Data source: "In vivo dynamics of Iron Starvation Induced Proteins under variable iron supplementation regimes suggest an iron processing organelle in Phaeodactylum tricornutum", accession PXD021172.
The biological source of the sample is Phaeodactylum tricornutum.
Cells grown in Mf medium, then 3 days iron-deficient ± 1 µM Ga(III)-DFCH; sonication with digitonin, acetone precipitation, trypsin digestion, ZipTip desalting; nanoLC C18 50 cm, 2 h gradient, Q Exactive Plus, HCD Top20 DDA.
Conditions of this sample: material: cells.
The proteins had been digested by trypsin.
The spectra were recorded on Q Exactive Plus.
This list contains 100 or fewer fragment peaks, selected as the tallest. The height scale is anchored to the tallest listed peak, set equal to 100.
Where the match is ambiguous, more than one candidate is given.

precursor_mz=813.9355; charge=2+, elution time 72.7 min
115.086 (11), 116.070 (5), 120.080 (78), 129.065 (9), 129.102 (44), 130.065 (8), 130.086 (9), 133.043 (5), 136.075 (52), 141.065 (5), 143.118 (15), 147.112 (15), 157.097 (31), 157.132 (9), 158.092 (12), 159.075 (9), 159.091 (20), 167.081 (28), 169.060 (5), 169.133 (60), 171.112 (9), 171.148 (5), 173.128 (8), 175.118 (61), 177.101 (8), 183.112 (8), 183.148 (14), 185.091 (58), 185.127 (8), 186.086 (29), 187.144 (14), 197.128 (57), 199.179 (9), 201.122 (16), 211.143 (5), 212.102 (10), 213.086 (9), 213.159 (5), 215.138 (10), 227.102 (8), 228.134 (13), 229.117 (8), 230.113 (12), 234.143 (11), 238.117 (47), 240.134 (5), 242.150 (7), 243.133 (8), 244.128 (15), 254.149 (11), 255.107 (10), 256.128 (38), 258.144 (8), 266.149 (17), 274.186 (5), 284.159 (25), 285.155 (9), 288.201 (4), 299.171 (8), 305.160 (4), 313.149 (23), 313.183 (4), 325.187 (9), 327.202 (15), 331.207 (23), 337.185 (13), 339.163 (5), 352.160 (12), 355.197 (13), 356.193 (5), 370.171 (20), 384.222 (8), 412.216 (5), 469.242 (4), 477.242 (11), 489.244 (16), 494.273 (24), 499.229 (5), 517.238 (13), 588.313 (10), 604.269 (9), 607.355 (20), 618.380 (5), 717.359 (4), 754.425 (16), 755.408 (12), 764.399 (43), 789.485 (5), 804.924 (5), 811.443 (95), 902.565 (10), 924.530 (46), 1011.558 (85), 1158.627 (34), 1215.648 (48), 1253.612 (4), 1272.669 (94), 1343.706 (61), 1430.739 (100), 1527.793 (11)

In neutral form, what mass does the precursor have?
Evaluating 2 × (m/z − 1.00728) gives 1625.856 Da.

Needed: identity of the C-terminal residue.
R = arginine.

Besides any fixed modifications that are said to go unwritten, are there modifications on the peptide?
No, none to report.

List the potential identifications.
VPSAGGFSLGFLYGVR (confidence 0.99)

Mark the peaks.
175.118 y1
274.186 y2
331.207 y3
494.273 y4
607.355 y5
754.425 y6
811.443 y7
924.530 y8
1011.558 y9
1158.627 y10
1215.648 y11
1272.669 y12
1343.706 y13
1430.739 y14
1527.793 y15
764.399 y15++
197.128 b2
284.159 b3
355.197 b4
412.216 b5
469.242 b6
158.092 y1-NH3
477.242 y4-NH3
266.149 b3-H2O
337.185 b4-H2O
169.133 a2
327.202 a4
384.222 a5
804.924 parent-H2O++
129.065 internal-AG
129.102 internal-GV-CO
141.065 internal-SA-H2O
143.118 internal-LG-CO
157.097 internal-GV
159.075 internal-SA
167.081 internal-PS-H2O
171.112 internal-LG
173.128 internal-SL-CO
183.112 internal-SL-H2O
185.091 internal-PS
186.086 internal-AGG
201.122 internal-SL
238.117 internal-PSA-H2O
240.134 internal-SLG-H2O
256.128 internal-PSA
258.144 internal-SLG
313.149 internal-PSAG
370.171 internal-PSAGG
517.238 internal-PSAGGF
120.080 immonium F
136.075 immonium Y

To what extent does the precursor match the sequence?
Referenced to the computed m/z of 813.9356, the error is -0.1 ppm.

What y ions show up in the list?
y1, y2, y3, y4, y5, y6, y7, y8, y9, y10, y11, y12, y13, y14 and y15.

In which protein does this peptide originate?
Uncharacterized protein (PTTT1_LOCUS51642, A0A8J9SJA4), residues 106 to 121.

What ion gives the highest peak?
The peak at m/z 1430.739 is assigned to y14, which represents the last 14 residues (SAGGFSLGFLYGVR), charge 1+.